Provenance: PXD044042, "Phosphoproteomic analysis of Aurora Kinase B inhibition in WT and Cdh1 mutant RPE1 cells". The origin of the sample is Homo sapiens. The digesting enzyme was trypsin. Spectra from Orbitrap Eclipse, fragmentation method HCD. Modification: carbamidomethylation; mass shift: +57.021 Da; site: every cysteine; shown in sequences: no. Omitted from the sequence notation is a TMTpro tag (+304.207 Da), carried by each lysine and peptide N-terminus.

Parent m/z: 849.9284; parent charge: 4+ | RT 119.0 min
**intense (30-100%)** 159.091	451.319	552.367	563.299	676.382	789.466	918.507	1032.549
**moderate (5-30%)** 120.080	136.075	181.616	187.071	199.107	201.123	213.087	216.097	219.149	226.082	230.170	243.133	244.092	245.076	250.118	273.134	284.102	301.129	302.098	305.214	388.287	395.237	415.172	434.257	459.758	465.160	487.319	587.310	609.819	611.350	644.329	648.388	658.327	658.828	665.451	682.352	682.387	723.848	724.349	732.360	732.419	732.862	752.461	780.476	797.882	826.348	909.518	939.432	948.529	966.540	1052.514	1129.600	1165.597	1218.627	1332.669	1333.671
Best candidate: EEILENWNMFVGSQATNYGEDLTK - very high, 99%
Modified residues: only the fixed ones
Formula: C138[13C]14H232N32[15N]4O49S
Theoretical neutral mass: 3395.6841 Da
Explained intensity: 71%
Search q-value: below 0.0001
Taxon: Homo sapiens
Order not fixed by the main ion series: M9-N17
Peak identities: 552.367 = y(2), 451.319 = y(1), 676.382 = b(3), 789.466 = b(4), 1032.549 = b(6), 159.091 = immonium W, 918.507 = b(5), 563.299 = b(2), 966.540 = y(6), 665.451 = y(3), 780.476 = y(4), 136.075 = immonium Y, 120.080 = immonium F, 301.129 = internal NW, 305.214 = whole tag, 434.257 = b(1), 216.097 = internal SQ, 648.388 = a(3), 1333.671 = b(8) 13C, 1218.627 = b(7), 302.098 = internal GED, 226.082 = internal EN-H2O, 243.133 = internal EI, 273.134 = internal NW-CO, 1332.669 = b(8), 244.092 = internal EN, 465.160 = internal YGED, 187.071 = internal GE, 415.172 = internal NWN, 909.518 = y(5), 1129.600 = y(7), 245.076 = internal ED, 948.529 = y(6)-H2O